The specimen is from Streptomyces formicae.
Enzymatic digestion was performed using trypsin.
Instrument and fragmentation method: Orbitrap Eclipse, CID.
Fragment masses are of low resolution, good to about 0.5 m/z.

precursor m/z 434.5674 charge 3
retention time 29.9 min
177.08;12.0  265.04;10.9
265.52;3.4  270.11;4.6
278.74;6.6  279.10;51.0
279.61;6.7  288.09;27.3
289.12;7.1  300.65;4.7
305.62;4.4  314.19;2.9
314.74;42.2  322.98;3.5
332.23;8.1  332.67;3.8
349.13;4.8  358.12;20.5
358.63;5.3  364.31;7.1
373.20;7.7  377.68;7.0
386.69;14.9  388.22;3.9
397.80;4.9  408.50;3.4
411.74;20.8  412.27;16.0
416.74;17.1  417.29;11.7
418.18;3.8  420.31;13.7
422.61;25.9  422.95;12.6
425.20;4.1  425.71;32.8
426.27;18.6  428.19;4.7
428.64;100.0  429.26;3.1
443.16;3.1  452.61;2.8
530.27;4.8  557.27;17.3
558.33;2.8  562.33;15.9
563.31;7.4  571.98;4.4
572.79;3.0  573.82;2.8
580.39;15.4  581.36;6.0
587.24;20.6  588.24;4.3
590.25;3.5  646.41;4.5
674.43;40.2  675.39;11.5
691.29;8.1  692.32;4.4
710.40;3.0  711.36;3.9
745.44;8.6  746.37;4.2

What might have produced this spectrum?
(tmtpro)-DHASGLNAGR
Confidence in the match: very high, 99%
Close rivals: none found

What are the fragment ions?
- y4, 417.29
- y5, 530.27
- y6, 587.24
- y7, 674.43
- y8, 745.44
- y8^2+, 373.20
- b1, 420.31
- b2, 557.27
- b2^2+, 279.10
- b3^2+, 314.74
- b5^2+, 386.69
- prec-H2O^3+, 428.64
- y4 13C, 418.18
- b2 13C, 558.33
- y6 13C, 588.24
- y7 13C, 675.39
- y8 13C, 746.37